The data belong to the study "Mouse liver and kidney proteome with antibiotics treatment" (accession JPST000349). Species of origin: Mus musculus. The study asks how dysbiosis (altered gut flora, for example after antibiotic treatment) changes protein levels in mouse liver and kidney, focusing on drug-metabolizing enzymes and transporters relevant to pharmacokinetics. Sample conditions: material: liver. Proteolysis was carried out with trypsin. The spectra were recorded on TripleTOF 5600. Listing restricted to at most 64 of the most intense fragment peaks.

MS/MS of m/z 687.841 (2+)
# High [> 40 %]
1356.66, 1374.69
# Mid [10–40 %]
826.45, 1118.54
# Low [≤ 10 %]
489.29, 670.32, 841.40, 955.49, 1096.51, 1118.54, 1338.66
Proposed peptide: QQYEHTVQVSR [0.90]
Calculated monoisotopic mass: 1373.6688 Da | Share of listed intensity explained: 12% | Bonds covered: 3 of 10 | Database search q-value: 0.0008 | Source protein: SEC14-like protein 2 (Sec14l2, Q99J08) | Protein positions: 276-286 | Observed mass: 1373.667 Da
Identified fragments: 826.45: y7; 955.49: y8; 1096.51: b9-NH3; 1118.54: y9